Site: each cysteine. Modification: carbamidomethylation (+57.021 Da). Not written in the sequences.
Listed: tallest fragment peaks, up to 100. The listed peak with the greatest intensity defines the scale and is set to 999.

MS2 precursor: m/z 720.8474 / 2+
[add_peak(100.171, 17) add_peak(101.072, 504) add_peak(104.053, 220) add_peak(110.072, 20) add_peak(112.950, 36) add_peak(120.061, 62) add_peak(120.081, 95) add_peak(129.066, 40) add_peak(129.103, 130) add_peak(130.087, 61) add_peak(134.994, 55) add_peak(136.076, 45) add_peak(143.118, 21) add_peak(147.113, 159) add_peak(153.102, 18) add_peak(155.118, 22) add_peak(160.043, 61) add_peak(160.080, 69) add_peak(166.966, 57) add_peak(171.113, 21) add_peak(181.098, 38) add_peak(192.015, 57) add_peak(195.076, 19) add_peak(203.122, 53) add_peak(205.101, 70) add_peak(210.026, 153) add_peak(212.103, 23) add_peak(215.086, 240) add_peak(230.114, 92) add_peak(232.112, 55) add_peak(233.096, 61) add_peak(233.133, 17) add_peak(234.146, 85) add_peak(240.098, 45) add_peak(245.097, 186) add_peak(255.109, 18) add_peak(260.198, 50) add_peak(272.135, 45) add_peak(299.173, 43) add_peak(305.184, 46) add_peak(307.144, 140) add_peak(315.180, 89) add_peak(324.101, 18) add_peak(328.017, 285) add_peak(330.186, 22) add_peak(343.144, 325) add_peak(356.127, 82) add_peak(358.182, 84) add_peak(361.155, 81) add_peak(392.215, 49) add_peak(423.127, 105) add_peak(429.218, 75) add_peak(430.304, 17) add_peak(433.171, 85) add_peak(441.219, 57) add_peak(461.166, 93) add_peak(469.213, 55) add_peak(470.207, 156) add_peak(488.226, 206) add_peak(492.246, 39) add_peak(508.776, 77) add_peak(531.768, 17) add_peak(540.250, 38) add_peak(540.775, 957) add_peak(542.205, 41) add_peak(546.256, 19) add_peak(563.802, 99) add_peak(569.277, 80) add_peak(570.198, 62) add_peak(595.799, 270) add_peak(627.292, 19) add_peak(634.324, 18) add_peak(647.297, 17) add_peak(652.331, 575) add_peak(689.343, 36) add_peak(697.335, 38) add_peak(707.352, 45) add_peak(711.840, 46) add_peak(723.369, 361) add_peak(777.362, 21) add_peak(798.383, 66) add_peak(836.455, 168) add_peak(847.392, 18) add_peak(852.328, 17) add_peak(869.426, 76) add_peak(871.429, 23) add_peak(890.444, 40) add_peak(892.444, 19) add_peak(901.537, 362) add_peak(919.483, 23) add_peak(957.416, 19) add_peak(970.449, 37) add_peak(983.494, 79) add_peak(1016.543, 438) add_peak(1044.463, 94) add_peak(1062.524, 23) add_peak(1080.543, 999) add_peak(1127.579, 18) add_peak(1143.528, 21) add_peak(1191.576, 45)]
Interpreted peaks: y1+ +K at 147.113 | y2+ +S at 234.146 | y3+ +A at 305.184 | y4+ +S at 392.215 | y6+ +PY at 652.331 | y7+ +A at 723.369 | y8+ +I at 836.455 | y9+ +M(ox) at 983.494 | y9++ at 492.246 | y10+ +P at 1080.543 | y10++ at 540.775 | b2+ +MT at 233.096 | b3+ +Q at 361.155 | y1-H2O+ at 129.103 | y1-NH3+ at 130.087 | y6-H2O+ at 634.324 | y10-CH4SO+ at 1016.543 | y10-H2O+ at 1062.524 | y10-CH4SO++ at 508.776 | y10-H2O++ at 531.768 | y11-NH3+ at 1191.576 | y11-H2O++ at 595.799 | b2-H2O+ at 215.086 | b3-H2O+ at 343.144 | a2+ at 205.101 | parent-H2O++ at 711.840 | int. TQ-H2O at 212.103 | int. TQ at 230.114 | int. PM(ox) at 245.097 | int. PM(ox)I at 358.182 | int. PM(ox)IA at 429.218 | imm(Q) at 101.072 | imm(M) at 104.053 | imm(Y) at 136.076
Rank 1: MTQPM(ox)IAPYSASK
Match probability: 99%
Modified residues: oxidation on M5
Calculated mass: 1439.6789 Da
Neutral mass: 1439.680 Da
Order not fixed by the main ion series: M1-T2, P8-Y9

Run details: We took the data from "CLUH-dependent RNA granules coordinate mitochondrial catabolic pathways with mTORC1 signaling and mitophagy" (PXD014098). Taxonomy: Mus musculus. Conditions of this sample: material: primary hepatocytes; genotype: liver-specific Cluh knockout. The digestion used trypsin. The peptide ions were fragmented by HCD; the mass spectrometer was Q Exactive.